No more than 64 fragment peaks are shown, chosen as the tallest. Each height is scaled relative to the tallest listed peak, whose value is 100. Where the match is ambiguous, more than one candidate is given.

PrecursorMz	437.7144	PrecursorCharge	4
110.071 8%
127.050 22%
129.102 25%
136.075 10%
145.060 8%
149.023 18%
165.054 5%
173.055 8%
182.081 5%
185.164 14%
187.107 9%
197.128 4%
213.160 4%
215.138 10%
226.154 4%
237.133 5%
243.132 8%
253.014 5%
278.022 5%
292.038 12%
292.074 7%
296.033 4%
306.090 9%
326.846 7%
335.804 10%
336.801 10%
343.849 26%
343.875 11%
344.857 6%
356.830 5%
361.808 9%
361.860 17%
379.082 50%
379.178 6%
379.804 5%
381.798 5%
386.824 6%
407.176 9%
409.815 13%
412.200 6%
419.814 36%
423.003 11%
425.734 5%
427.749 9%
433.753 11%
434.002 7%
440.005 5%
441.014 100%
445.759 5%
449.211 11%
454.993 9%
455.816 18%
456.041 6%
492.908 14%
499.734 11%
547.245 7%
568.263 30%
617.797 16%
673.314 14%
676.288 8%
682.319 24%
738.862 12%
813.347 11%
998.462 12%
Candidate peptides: {"GDVIEVHGKHEERQD": "high"}
Monoisotopic mass: 1746.8285 Da; Precursor error: -0.0 ppm; Explained intensity: 25%; Bond coverage: 9 of 14; From protein: Alpha-crystallin B chain (CRYAB, P02511); Location: 95-109; Organism: Homo sapiens; Precursor neutral mass: 1746.828 Da
Assigned peaks: 547.25 y4; 676.29 y5; 813.35 y6; 407.18 y6^2; 998.46 y8; 499.73 y8^2; 568.26 y9^2; 379.18 y9^3; 617.80 y10^2; 412.20 y10^3; 682.32 y11^2; 738.86 y12^2; 492.91 y12^3; 173.06 b2; 673.31 y11-18^2; 145.06 a2; 110.07 Imm-H

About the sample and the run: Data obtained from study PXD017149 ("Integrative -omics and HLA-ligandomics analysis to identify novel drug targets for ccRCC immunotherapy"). The origin of the sample is Homo sapiens. Sample conditions: material: tumor tissue; clinical group: clear cell renal cell carcinoma; extract: HLA class II peptides (Tü39 and L243 immunoprecipitation). Digestion protocol: none (no protease). Fragment spectra were generated by HCD and measured on LTQ Orbitrap.